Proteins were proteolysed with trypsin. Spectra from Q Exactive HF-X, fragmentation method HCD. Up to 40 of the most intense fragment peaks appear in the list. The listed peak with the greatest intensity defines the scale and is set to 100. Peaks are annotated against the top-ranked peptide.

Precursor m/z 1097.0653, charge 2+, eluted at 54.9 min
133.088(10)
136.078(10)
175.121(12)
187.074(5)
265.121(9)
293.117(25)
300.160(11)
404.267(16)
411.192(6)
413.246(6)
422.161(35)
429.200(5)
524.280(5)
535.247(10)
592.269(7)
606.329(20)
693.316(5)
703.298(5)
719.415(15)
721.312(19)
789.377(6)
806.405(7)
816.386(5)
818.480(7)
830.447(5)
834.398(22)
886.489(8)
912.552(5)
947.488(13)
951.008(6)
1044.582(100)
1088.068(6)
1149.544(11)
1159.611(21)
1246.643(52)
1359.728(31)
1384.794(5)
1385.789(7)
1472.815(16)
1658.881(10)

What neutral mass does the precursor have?
Applying (m/z − 1.00728) × 2 yields 2192.116 Da.

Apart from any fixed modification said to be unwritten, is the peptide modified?
No, nothing to report.

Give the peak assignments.
136.078	immonium Y
175.121	y1
187.074	int(GE)
265.121	a2
293.117	b2
300.160	int(ELG)
404.267	y3
413.246	int(LGEL)
422.161	b3
429.200	int(EELG)
535.247	b4
592.269	b5
606.329	y5
693.316	a6
703.298	b6-H2O
719.415	y6
721.312	b6
806.405	a7
816.386	b7-H2O
818.480	y7
834.398	b7
886.489	y16++
947.488	b8
951.008	y17++
1044.582	y9
1088.068	precursor-H2O++
1149.544	b10
1159.611	y10
1246.643	y11
1359.728	y12
1472.815	y13
1658.881	y15

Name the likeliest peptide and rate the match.
YEELGELLSDPEVISDTKR (confident, 99%)

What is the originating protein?
Peptide chain release factor 1 (prfA, A0A2R7ZYJ0, Carnobacterium divergens), residues 12 to 30; number of other genes with the same peptide: 1.

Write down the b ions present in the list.
b2, b3, b4, b5, b6, b7, b8 and b10.